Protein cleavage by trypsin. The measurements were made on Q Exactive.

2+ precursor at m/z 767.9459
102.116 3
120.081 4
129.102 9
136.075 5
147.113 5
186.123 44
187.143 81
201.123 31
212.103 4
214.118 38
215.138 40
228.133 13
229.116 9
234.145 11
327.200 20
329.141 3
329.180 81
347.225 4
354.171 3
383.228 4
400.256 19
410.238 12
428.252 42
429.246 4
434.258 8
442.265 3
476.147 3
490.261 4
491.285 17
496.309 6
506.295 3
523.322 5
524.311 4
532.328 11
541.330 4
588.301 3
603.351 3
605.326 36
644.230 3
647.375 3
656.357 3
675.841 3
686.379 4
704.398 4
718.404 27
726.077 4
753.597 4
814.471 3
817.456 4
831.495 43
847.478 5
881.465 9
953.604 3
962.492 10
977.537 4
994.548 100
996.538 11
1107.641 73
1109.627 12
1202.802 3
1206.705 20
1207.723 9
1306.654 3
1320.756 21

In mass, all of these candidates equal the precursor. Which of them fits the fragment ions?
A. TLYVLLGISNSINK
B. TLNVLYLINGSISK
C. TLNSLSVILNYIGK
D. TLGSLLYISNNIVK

B

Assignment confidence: confident
Identified fragments: 129.102 y1-H2O | 136.075 imm. Y | 147.113 y1 | 186.123 NV-CO internal | 187.143 a2 | 201.123 SI internal | 214.118 NV internal | 215.138 b2 | 228.133 LN internal | 234.145 y2 | 327.200 LNV internal | 329.180 b3 | 347.225 y3 | 400.256 a4 | 410.238 b4-H2O | 428.252 b4 | 434.258 y4 | 491.285 y5 | 523.322 b5-H2O | 524.311 b5-NH3 | 541.330 b5 | 588.301 y6-NH3 | 605.326 y6 | 686.379 b6-H2O | 704.398 b6 | 718.404 y7 | 814.471 y8-NH3 | 831.495 y8 | 977.537 y9-NH3 | 994.548 y9 | 1107.641 y10 | 1206.705 y11 | 1320.756 y12